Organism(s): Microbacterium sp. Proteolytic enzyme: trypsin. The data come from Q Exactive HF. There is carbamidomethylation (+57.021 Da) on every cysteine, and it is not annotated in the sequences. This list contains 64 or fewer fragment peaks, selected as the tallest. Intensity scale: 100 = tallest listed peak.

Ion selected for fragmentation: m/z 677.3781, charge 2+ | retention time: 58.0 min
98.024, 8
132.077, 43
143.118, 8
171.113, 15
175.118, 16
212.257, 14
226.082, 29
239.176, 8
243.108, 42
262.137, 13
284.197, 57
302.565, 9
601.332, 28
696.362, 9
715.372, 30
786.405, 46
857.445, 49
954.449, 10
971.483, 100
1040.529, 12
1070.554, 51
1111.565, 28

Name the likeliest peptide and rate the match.
GLIVNAANPETVR, high

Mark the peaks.
y1 +R 175.118 | y5 601.332 | y6 +N 715.372 | y7 +A 786.405 | y8 +A 857.445 | y9 +N 971.483 | y10 +V 1070.554 | b2 +GL 171.113 | b3 +I 284.197 | y9-NH3 954.449 | a2 143.118

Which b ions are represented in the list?
b2 and b3.

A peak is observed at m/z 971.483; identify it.
You are looking at y9 at m/z 971.483, which corresponds to the last 9 residues (NAANPETVR), charge 1+.

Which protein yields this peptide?
Acetylornithine aminotransferase (argD, A0AAJ6AQU8, Microbacterium maritypicum), residues 353 to 365 (not unique: other genes encoding it, 2).